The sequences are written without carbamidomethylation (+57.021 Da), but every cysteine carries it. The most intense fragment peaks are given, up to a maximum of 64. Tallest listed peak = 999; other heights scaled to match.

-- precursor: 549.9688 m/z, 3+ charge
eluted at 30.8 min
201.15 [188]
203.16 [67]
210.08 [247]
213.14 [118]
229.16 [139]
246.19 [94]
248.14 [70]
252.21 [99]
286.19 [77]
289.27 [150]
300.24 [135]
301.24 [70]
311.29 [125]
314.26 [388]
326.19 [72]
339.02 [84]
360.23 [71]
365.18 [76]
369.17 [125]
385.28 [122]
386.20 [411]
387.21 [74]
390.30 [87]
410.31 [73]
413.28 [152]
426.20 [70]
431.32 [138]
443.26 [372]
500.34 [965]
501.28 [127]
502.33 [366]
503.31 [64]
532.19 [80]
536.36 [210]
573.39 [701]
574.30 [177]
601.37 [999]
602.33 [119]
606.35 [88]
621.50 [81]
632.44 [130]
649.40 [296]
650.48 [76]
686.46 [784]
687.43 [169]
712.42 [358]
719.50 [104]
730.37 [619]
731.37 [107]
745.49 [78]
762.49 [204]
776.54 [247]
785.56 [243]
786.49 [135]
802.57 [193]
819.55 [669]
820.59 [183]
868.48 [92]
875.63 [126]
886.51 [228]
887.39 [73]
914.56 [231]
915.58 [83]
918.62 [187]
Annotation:
m/z 601.37: y7
m/z 500.34: y6
m/z 819.55: b7
m/z 730.37: y8
m/z 386.20: y4
m/z 443.26: y5
m/z 649.40: b5
m/z 886.51: y10
m/z 536.36: b4
m/z 762.49: b6
m/z 918.62: b8
m/z 820.59: b7 M+1
m/z 289.27: y3
m/z 501.28: y6 M+1
m/z 602.33: y7 M+1
m/z 731.37: y8 M+1
m/z 745.49: b6-17
m/z 650.48: b5 M+1
m/z 387.21: y4 M+1
m/z 410.31: b7^2
m/z 887.39: y10 M+1
m/z 426.20: y5-17
Possible peptides:
1. (+43.01)-KLHNILGVETGGPGGR, 70%
2. K(+43.01)LHNILGVETGGPGGR, 10%

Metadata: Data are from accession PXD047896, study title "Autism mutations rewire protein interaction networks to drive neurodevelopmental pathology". The specimen is from Homo sapiens. The sample: method: Orbitrap Fusion Lumos, label-free. Enzyme: trypsin. Fragmented by HCD. Fragments were measured at unit resolution, so match them within 0.5 m/z.